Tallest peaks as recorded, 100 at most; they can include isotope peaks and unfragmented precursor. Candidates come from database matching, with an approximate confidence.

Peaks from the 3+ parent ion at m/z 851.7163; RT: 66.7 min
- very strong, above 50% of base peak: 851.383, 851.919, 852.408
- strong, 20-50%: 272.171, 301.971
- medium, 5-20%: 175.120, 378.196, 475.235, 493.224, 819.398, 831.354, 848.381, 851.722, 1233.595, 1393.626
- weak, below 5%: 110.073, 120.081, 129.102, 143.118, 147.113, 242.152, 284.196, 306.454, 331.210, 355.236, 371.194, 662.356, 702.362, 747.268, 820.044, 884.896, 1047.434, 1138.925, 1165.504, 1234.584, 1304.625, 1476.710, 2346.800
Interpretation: RFDDTNVTTDLDLDTGSGHN[Deamidated]SGSK
How sure: 90%
Lower-ranked matches: nothing close
Modified residues: deamidation on N20
Monoisotopic mass: 2552.1263 Da
Precursor error: +0.3 ppm
Matched intensity: 15%
Annotation:
m/z 147.113: y1 +K
m/z 378.196: y4 +SGS
m/z 493.224: y5 +N[Deamidated]
m/z 831.354: y9
m/z 1047.434: y11 +DT
m/z 848.381: b7
m/z 1165.504: b10 +TTD
m/z 1393.626: b12 +LD
m/z 129.102: y1-H2O
m/z 110.073: imm(H)
m/z 120.081: imm(F)

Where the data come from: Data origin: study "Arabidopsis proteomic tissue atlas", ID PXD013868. Sample: Arabidopsis thaliana. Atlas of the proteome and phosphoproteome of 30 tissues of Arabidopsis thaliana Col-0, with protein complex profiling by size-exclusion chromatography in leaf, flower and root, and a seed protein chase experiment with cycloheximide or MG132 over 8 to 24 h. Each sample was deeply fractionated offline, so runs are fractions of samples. Recorded for this sample: strain: Columbia-0; genotype: wild type. Enzymatic digestion was performed using trypsin. Acquisition: HCD on Q Exactive HF.